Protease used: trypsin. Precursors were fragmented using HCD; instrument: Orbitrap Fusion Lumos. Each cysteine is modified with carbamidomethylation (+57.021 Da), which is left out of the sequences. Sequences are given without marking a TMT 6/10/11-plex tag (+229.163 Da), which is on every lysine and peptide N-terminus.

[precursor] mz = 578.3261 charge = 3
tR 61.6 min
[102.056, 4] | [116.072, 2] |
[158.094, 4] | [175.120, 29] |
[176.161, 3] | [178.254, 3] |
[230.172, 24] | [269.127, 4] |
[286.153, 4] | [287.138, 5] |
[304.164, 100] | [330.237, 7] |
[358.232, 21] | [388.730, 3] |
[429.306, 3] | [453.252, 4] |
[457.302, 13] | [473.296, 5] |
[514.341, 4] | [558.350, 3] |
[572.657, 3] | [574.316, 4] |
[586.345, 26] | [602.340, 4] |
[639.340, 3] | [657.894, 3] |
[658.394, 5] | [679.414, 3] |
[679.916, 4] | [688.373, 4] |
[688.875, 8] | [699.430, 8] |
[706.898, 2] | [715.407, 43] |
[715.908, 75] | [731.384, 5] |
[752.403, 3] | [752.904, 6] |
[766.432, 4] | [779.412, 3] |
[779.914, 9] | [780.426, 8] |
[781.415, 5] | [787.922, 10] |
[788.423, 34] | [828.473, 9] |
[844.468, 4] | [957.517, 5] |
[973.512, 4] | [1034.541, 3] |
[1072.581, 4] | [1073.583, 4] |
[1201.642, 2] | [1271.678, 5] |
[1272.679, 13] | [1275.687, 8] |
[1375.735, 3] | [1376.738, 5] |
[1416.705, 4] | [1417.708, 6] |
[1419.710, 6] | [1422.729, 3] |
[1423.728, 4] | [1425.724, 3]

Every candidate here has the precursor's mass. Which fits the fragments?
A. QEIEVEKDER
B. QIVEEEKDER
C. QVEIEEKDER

Option C.

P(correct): 99%
Fragment annotation: {"304.164": "y2", "715.908": "b8(2+)+i", "715.407": "b8(2+)", "175.120": "y1", "586.345": "b3", "230.172": "tag ion", "358.232": "b1", "457.302": "b2", "828.473": "b5", "699.430": "b4", "330.237": "a1", "287.138": "y2-NH3", "957.517": "b6", "1376.738": "y9+i", "731.384": "internal-EEKD", "473.296": "internal-KD", "574.316": "y7(2+)", "286.153": "y2-H2O", "602.340": "internal-EKD", "453.252": "y5(2+)", "688.373": "y9(2+)", "102.056": "E immonium", "158.094": "y1-NH3", "1034.541": "y6", "429.306": "a2", "558.350": "a3", "1375.735": "y9", "388.730": "y4(2+)", "657.894": "b7(2+)", "706.898": "b8-NH3(2+)"}